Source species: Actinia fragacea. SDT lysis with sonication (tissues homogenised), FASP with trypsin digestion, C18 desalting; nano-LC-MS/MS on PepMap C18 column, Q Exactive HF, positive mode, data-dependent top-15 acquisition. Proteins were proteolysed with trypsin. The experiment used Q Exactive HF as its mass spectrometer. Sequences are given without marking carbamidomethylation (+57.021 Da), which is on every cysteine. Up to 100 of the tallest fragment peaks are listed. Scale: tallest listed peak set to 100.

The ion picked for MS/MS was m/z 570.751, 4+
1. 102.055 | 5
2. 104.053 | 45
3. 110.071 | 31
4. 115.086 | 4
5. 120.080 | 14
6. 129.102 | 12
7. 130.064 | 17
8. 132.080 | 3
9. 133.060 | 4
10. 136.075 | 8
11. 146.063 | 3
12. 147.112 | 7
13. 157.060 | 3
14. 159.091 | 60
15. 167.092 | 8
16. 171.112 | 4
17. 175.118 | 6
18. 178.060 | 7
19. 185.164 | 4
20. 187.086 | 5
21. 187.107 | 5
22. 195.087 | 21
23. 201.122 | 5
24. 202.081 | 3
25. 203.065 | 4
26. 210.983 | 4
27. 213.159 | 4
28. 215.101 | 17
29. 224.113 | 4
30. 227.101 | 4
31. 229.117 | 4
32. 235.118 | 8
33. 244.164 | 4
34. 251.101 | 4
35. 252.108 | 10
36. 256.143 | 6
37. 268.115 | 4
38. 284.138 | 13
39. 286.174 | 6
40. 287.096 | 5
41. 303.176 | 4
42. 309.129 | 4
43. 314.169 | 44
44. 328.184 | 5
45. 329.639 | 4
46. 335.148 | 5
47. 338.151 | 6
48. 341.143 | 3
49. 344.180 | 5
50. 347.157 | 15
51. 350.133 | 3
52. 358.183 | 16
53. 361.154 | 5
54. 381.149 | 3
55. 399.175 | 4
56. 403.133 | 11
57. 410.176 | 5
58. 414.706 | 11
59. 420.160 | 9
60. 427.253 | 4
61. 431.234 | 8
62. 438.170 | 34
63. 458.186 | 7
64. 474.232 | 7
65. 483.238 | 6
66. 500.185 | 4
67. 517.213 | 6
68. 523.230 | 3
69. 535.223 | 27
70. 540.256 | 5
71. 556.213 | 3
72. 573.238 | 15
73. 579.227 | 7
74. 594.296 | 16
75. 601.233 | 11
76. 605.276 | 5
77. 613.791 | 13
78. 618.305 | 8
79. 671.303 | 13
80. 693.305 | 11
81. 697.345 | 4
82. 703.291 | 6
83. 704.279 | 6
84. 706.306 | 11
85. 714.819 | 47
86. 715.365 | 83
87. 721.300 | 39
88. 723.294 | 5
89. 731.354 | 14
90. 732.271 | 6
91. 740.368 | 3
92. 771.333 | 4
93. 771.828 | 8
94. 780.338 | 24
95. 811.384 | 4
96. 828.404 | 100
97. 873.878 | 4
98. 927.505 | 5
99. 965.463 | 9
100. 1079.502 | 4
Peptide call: GHGGEPWMSDFNHPHYQAGR, firm
PTMs: none | Elemental formula: C100H134N32O29S | Monoisotopic mass: 2278.9715 Da | Share of listed intensity explained: 64% | Bond coverage: 17 of 19 | Protein: Cytosolic non-specific dipeptidase-like isoform X1 (LOC116307316, A0A6P8J1E9) | Observed mass: 2278.975 Da | Cleavage: one end was not made by the enzyme | Order not shown by the fragments: G1-H2, A18-G19
Fragment assignments:
  102.055 immonium E
  104.053 immonium M
  110.071 immonium H
  120.080 immonium F
  136.075 immonium Y
  146.063 b(4)-H2O++
  159.091 immonium W
  167.092 a(2)+
  175.118 y(1)+
  195.087 b(2)+
  203.065 int SD
  224.113 a(3)+
  227.101 int EP
  235.118 int HP
  252.108 b(3)+
  256.143 int PW-CO
  268.115 b(6)++
  284.138 int PW
  303.176 y(3)+
  309.129 b(4)+
  341.143 int GGEP
  350.133 int SDF
  361.154 b(7)++
  381.149 int HGGE
  399.175 int FNH
  410.176 a(5)+
  414.706 y(7)++
  420.160 b(5)-H2O+
  431.234 y(4)+
  438.170 b(5)+
  483.238 y(8)++
  517.213 b(14)+++
  535.223 b(6)+
  540.256 y(9)++
  594.296 y(5)+
  601.233 b(11)++
  605.276 y(10)-NH3++
  613.791 y(10)++
  671.303 y(11)++
  693.305 a(7)+
  703.291 b(7)-H2O+
  706.306 y(12)-NH3++
  714.819 y(12)++
  721.300 b(7)+
  731.354 y(6)+
  771.333 y(13)-H2O++
  771.828 y(13)-NH3++
  780.338 y(13)++
  811.384 y(7)-NH3+
  828.404 y(7)+
  965.463 y(8)+
  1079.502 y(9)+